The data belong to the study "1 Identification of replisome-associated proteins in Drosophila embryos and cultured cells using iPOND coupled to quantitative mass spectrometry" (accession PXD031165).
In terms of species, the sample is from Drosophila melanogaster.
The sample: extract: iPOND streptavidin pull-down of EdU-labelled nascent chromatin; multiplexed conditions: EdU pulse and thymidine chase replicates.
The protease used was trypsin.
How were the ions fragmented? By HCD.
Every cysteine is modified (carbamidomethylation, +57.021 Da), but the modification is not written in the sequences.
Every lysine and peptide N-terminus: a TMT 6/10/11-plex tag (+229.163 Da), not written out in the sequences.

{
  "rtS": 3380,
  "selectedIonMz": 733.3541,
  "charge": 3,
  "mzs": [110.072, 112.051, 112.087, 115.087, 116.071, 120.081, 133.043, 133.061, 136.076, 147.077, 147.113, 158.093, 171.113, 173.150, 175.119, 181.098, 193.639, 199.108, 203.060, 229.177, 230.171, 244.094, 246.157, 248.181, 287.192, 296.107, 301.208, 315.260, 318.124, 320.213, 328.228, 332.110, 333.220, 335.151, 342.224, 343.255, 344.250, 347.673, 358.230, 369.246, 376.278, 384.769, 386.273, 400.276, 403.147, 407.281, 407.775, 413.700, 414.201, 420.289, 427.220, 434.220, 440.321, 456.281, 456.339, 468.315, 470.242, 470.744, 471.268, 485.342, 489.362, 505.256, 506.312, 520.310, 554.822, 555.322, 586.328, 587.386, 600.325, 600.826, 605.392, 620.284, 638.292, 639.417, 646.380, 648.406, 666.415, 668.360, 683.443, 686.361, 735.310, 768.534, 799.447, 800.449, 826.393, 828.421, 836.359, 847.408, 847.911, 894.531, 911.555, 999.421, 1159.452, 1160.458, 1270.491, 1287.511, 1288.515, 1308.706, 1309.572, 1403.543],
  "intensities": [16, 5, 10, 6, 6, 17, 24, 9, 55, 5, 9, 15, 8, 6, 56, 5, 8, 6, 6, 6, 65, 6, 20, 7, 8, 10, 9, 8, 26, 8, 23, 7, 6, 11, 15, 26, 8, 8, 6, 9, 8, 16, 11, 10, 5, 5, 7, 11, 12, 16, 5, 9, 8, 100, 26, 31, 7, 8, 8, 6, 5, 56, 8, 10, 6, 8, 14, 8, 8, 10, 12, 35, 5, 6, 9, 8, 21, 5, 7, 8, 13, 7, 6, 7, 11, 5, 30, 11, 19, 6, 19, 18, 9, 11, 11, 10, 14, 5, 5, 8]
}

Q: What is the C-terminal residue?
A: Arginine, symbol R.

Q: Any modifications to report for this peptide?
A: No.

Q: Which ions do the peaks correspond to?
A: 175.119 = y1 +R; 335.151 = y2 +C; 434.220 = y3 +V; 505.256 = y4 +A; 620.284 = y5 +D; 735.310 = y6 +D; 836.359 = y7 +T; 999.421 = y8 +Y; 1159.452 = y9 +C; 1287.511 = y10 +Q; 386.273 = b1 +R; 193.639 = b1^2+; 485.342 = b2 +V; 683.443 = b4 +PT; 342.224 = b4^2+; 911.555 = b6 +ID; 456.281 = b6^2+; 520.310 = b7^2+ +Q; 600.325 = b8^2+ +C; 847.408 = b12^2+; 158.093 = y1-17; 318.124 = y2-17; 1270.491 = y10-17; 468.315 = b2-17; 666.415 = b4-17; 333.220 = b4-18^2+; 894.531 = b6-17; 171.113 = int. AV; 181.098 = int. PT-18; 199.108 = int. PT; 244.094 = int. DQ; 332.110 = int. TDD; 403.147 = int. TDDA; 427.220 = int. PTID; 112.087 = imm R-17; 133.043 = imm C(cam); 136.076 = imm Y; 230.171 = cleaved tag; 600.826 = b8^2+ isotope; 847.911 = b12^2+ isotope; 1160.458 = y9 isotope; 1288.515 = y10 isotope

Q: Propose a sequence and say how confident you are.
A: RVPTIDQCYTDDAVCR, probability 99%

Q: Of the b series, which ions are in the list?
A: b1, b2, b4, b6, b7, b8 and b12.